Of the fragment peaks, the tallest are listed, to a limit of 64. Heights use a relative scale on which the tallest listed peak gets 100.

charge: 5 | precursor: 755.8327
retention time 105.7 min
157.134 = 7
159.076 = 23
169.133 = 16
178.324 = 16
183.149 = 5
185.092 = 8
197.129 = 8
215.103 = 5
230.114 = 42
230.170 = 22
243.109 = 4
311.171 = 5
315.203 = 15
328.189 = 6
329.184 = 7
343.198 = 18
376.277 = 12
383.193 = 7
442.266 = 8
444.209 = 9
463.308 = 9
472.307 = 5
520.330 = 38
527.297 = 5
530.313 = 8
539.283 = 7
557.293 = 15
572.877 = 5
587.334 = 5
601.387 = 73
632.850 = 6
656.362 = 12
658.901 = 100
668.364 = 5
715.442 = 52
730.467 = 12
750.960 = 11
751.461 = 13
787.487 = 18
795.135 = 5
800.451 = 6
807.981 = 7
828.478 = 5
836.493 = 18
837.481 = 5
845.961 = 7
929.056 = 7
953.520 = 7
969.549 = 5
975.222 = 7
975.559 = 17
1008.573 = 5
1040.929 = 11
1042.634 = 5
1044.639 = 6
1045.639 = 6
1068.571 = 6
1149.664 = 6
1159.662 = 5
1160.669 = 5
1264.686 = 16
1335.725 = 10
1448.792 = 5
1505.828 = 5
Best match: TGAIVDVPVGEELLGRVVDALGNAIDGK[TMT6plex]GPIGSK[TMT6plex]
P(correct): 0.99
Alternative assignments: none
Molecular formula: C161[13C]8H286N42[15N]2O52
Theoretical neutral mass: 3774.1297 Da
Matched intensity: 74%
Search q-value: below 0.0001
Taxon: Homo sapiens
Observed mass: 3774.127 Da
Peaks accounted for: 658.901 = y9^2, 601.387 = y8^2, 715.442 = y10^2, 230.114 = b3, 520.330 = y3, 159.076 = b2, 230.170 = tag ion, 787.487 = y6, 343.198 = b4, 836.493 = y13^2, 975.559 = y25^3 isotope, 169.133 = int. VP-28, 557.293 = b6, 315.203 = a4, 751.461 = y11^2 isotope, 730.467 = y5, 376.277 = y1, 656.362 = b7, 750.960 = y11^2, 463.308 = y2, 197.129 = int. VP, 442.266 = b5, 530.313 = int. DGK[TMT6plex], 807.981 = y12^2, 975.222 = y25^3, 539.283 = b6-18, 383.193 = int. PVGE, 328.189 = int. IVD, 215.103 = int. VD, 472.307 = int. GK[TMT6plex]G, 572.877 = y7^2, 587.334 = int. DGK[TMT6plex]G, 243.109 = int. GNA

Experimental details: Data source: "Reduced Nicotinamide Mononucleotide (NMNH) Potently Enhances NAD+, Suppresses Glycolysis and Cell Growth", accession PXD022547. Organism of origin: Homo sapiens. Sample conditions: material: cultured cells. The digesting enzyme was trypsin. Acquired on Orbitrap Fusion Lumos with HCD.